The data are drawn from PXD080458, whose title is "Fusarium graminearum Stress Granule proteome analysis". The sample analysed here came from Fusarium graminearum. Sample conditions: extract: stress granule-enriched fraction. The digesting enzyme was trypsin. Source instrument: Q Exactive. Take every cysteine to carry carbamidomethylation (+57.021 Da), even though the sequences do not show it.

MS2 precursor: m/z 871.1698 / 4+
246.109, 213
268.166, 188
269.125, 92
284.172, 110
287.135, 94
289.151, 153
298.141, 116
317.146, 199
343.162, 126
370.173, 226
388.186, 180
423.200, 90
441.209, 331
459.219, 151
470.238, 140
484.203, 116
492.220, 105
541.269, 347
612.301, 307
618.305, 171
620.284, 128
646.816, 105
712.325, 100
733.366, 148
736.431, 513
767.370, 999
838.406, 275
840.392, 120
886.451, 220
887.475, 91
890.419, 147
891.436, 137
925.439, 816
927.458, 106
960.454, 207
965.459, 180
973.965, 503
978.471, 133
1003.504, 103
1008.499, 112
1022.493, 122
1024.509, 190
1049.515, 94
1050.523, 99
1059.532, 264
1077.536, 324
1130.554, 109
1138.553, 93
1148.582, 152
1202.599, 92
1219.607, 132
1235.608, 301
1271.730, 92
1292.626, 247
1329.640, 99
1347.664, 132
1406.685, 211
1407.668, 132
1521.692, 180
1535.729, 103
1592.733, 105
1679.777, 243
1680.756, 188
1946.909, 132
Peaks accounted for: 767.370 (y7), 925.439 (y9), 973.965 (y20++), 541.269 (y5), 441.209 (b6-H2O), 612.301 (internal PEAGEK), 1235.608 (y12), 838.406 (y8), 1292.626 (y13), 1679.777 (y17), 370.173 (b5-H2O), 246.109 (b3), 1406.685 (y14), 317.146 (b4), 1024.509 (y10), 268.166 (internal VPA), 965.459 (y20-NH3++), 1521.692 (y15), 388.186 (b5), 618.305 (y12++), 289.151 (a4), 459.219 (b6), 470.238 (y4), 1946.909 (y20), 840.392 (y17++), 298.141 (internal APE), 484.203 (internal PEAGE), 1008.499 (y32+++), 284.172 (y2), 646.816 (y13++), 1592.733 (y16), 492.220 (internal PEAGH), 1535.729 (b18), 287.135 (internal SGAA), 1138.553 (y11), 269.125 (internal NGP), 1202.599 (y25++)
Leading candidate: TSGAAAPEAGHGALGTSVPAVSADNGPNVSAPEAGEKH (near certain)
Modifications: none
Formula: C145H229N45O55
Calculated mass: 3480.6506 Da
Error: -0.1 ppm
Matched intensity: 66%
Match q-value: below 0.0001
Neutral mass: 3480.650 Da
Residues the ladder does not order: T1-G3, P7-A13, L14-V18, P19-V21, P32-E33, G35-E36, K37-H38